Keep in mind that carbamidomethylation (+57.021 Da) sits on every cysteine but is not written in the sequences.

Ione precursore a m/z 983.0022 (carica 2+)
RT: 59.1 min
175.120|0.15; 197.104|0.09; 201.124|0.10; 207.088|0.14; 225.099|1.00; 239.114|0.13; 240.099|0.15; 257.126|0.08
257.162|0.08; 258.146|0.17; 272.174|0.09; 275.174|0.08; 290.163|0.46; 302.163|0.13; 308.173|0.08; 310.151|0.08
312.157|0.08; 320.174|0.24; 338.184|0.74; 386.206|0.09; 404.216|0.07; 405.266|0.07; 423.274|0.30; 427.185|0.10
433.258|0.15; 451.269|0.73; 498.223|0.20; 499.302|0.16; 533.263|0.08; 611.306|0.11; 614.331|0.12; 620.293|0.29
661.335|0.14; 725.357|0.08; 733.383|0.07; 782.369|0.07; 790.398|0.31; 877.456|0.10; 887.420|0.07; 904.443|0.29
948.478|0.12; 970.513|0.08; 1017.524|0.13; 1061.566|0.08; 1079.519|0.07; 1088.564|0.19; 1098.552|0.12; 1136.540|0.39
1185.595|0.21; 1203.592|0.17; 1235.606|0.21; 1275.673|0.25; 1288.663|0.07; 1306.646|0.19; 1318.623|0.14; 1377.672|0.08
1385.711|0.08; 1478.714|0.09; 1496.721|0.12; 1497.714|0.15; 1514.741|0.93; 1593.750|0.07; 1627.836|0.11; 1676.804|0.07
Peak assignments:
a2: 197.104
SL internal: 201.124
b2-H2O: 207.088
b2: 225.099
y2-H2O: 257.162
y2-NH3: 258.146
y2: 275.174
PVD internal: 312.157
b3-H2O: 320.174
b3: 338.184
y3-H2O: 386.206
y3: 404.216
a4: 423.274
PVDD internal: 427.185
b4-H2O: 433.258
b4: 451.269
PVDDA internal: 498.223
y4: 533.263
PVDDAI internal: 611.306
y5: 620.293
y6: 733.383
y7: 790.398
y8-NH3: 887.420
y8: 904.443
b9: 948.478
y9: 1017.524
b10: 1061.566
y10: 1088.564
y11: 1203.592
y12: 1318.623
y14-H2O: 1496.721
y14-NH3: 1497.714
y14: 1514.741
y15: 1627.836
Sequences that fit: {"HSLLPVDDAINGLSEEQK": 0.99}
Modifications: none | Calculated mass: 1963.9851 Da | Precursor error: +2.4 ppm | Share of listed intensity explained: 65% | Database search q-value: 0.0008 | Protein's organism: Zalophus californianus | Neutral mass: 1963.990 Da | Residues whose order the peaks leave open: H1-S2, P5-V6, Q17-K18

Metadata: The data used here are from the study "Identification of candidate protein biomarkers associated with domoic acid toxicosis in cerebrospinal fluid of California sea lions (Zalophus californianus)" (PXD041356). Sample species: Zalophus californianus. Sample details: material: cerebrospinal fluid; setting: stranded animals in rehabilitation, collected post-mortem. The protease here was trypsin. Acquisition was done on Orbitrap Fusion Lumos.